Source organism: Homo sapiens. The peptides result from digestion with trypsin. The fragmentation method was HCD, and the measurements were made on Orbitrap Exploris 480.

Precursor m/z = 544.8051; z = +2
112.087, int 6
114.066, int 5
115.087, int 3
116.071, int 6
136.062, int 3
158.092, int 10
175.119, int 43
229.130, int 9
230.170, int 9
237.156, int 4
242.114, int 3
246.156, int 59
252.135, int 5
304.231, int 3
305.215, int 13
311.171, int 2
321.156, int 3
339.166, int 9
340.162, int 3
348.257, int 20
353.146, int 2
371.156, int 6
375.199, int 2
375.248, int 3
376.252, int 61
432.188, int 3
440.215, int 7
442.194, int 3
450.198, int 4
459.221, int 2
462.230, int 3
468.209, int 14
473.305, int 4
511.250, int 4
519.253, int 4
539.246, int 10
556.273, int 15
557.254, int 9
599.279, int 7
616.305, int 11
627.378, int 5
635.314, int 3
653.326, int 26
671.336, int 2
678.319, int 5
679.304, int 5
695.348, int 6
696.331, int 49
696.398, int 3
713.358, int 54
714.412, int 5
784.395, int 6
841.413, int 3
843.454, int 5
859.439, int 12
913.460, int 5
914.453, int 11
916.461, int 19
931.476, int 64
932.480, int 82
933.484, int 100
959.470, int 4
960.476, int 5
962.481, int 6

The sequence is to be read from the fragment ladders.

A precursor at m/z 544.8051 with charge 2+ means a neutral mass of 1087.596 Da.

y series, read from the C-terminus, starting from water plus a proton (19.018):
y1 175.119: +156.101 = R
y2 246.156: +71.037 = A
y3 375.199: +129.043 = E
y4 462.230: +87.031 = S
y5 519.253: +57.023 = G
y6 616.305: +97.052 = P
y7 713.358: +97.053 = P
The last y ion falls 375.24 short of MH+, which corresponds to A with the terminal +304.21

b ions read from the N-terminal end; the starting point is a proton (1.007):
b1 376.252: +375.245 = A with the terminal +304.21
b2 473.305: +97.053 = P
b4 627.378: +154.073 = a gap that fits G + P (order open)
b5 714.412: +87.034 = S
b6 843.454: +129.042 = E
Last b ion to MH+ minus water: 227.14 = a gap that fits A + R, or L/I + N, or Q + V (order open)

So the match is [TMTpro]-APPGSEAR, and its mass works out to 1087.595 Da.

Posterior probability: 0.99
Annotated peaks: 112.087 R-NH3 immonium, 158.092 y1-NH3, 175.119 y1, 229.130 y2-NH3, 242.114 internal-PGS, 246.156 y2, 252.135 internal-PPG, 305.215 intact tag, 339.166 internal-PPGS, 348.257 a1, 371.156 internal-PGSE, 375.199 y3, 376.252 b1, 442.194 internal-PGSEA, 462.230 y4, 468.209 internal-PPGSE, 473.305 b2, 519.253 y5, 539.246 internal-PPGSEA, 599.279 y6-NH3, 616.305 y6, 627.378 b4, 695.348 y7-H2O, 696.331 y7-NH3, 696.398 b5-H2O, 713.358 y7, 714.412 b5, 843.454 b6